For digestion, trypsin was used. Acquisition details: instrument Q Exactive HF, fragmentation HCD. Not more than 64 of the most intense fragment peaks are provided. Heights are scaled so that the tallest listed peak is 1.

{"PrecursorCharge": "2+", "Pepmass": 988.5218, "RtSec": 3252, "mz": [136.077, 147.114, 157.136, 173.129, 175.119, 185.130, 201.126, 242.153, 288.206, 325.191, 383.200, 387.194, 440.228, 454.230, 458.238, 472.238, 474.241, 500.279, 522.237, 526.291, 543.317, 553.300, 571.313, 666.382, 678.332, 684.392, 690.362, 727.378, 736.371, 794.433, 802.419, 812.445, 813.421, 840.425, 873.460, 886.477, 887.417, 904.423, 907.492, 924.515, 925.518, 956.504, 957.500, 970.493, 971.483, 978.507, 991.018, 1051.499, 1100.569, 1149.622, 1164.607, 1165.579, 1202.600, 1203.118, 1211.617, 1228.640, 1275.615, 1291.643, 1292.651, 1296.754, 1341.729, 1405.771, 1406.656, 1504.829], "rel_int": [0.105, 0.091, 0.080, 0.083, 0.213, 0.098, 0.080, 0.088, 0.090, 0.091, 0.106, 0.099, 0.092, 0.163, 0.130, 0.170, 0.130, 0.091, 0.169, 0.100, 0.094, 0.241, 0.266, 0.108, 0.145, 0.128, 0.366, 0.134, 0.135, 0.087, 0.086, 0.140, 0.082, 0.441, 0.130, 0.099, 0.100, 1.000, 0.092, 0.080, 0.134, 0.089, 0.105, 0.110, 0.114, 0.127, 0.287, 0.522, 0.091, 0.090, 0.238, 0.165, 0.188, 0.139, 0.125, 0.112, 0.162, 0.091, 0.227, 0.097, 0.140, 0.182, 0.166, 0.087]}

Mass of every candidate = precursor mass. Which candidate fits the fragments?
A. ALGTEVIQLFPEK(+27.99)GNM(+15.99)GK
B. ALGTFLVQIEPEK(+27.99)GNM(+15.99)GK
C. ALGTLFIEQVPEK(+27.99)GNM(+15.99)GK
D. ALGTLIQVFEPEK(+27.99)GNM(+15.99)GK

Choice A (ALGTEVIQLFPEK(+27.99)GNM(+15.99)GK). b and y ions matched to peaks: 14 for A, 7 for B, 7 for C and 7 for D.

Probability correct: 0.90
Matched peaks: y1+ 147.114 | a2+ 157.136 | b2+ 185.130 | b3+ 242.153 | b4-H2O+ 325.191 | b5-H2O+ 454.230 | y5-CH4SO+ 458.238 | b5+ 472.238 | y5+ 522.237 | a6+ 543.317 | b6-H2O+ 553.300 | b6+ 571.313 | b7-H2O+ 666.382 | y6+ 678.332 | b7+ 684.392 | b8-H2O+ 794.433 | b8+ 812.445 | b15++ 813.421 | y8-CH4SO+ 840.425 | y8+ 904.423 | b9+ 925.518 | y9+ 1051.499 | y11-CH4SO+ 1228.640 | y11-NH3+ 1275.615 | y11+ 1292.651 | y12-CH4SO+ 1341.729